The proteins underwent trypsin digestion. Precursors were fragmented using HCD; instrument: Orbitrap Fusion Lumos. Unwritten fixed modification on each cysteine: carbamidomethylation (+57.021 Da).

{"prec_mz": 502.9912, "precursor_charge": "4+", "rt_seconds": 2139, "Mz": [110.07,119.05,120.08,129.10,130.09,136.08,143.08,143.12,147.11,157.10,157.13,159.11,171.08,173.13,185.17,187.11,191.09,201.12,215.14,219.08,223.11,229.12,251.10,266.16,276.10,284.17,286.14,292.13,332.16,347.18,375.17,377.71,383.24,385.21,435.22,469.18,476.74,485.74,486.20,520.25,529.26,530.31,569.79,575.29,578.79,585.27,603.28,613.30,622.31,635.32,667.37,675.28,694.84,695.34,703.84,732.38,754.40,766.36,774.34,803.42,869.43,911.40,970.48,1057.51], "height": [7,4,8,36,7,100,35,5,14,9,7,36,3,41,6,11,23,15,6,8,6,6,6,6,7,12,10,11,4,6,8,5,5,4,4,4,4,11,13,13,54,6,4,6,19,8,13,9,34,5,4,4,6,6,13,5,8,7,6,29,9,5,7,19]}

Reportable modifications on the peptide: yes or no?
None to report.

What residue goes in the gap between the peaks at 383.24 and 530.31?
Measured gap 147.07 versus residue mass 147.07: a match to phenylalanine (F).

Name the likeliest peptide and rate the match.
SMGVEVYSVSTDSHFVHK, probability 99%

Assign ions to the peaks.
| m/z | ion |
|---|---|
| 136.08 | Imm-Y |
| 529.26 | y9^2 |
| 159.11 | int SV-28 |
| 129.10 | y1-18 |
| 622.31 | y11^2 |
| 191.09 | a2 |
| 1057.51 | y9 |
| 578.79 | y10^2 |
| 201.12 | int VE-28 |
| 147.11 | y1 |
| 486.20 | b5-18 |
| 703.84 | y12^2 |
| 603.28 | b6 |
| 520.25 | y9-18^2 |
| 284.17 | y2 |
| 485.74 | y8^2 |
| 187.11 | int SV |
| 286.14 | int GVE |
| 869.43 | y7 |
| 157.10 | int GV |
| 613.30 | y11-18^2 |
| 754.40 | y6 |
| 120.08 | Imm-F |
| 375.17 | b4 |
| 219.08 | b2 |
| 585.27 | b6-18 |
| 130.09 | y1-17 |
| 970.48 | y8 |
| 276.10 | b3 |
| 110.07 | Imm-H |
| 530.31 | y4 |
| 223.11 | int YS-28 |
| 575.29 | a6 |
| 695.34 | y12-18^2+i |
| 229.12 | int VE |
| 266.16 | y2-18 |
| 347.18 | a4 |
| 694.84 | y12-18^2 |
| 251.10 | int YS |
| 377.71 | y6^2 |
| 383.24 | y3 |
| 476.74 | y8-18^2 |
| 385.21 | int GVEV |
| 569.79 | y10-18^2 |
| 667.37 | y5 |
| 435.22 | y7^2 |

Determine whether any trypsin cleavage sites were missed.
No missed cleavages.

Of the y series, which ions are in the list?
y1, y2, y3, y4, y5, y6, y7, y8, y9, y10, y11 and y12.